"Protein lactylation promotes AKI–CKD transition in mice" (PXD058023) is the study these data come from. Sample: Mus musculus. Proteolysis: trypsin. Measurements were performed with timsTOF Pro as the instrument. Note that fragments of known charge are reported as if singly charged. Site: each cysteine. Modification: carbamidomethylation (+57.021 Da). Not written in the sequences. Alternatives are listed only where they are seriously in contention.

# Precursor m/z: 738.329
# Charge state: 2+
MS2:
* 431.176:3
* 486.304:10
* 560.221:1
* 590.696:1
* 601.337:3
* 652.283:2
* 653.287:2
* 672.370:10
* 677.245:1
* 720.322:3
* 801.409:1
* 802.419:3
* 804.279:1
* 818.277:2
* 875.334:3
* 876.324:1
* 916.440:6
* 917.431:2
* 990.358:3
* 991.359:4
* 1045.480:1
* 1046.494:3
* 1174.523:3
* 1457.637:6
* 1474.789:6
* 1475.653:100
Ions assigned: b4 at 431.176, y3 at 486.304, b5 at 560.221, y4 at 601.337, y10^2+ at 652.283, y5 at 672.370, y6 at 801.409, b7 at 804.279, b8 at 875.334, y7 at 916.440, b9 at 990.358, b9 M+1 at 991.359, y8 at 1045.480, y9 at 1174.523, precursor at 1475.653
Likeliest peptide: TAEEEDEADPK[hydroxyisobutyryl]R, probability 0.85; alternatively anything else, probability 0.15
Formula: C59H94N16O28 | Protein match: Parathymosin (Ptms, Q9D0J8) | Position in protein: 81-92 | Protein's organism: Mus musculus | Measured neutral mass: 1474.643 Da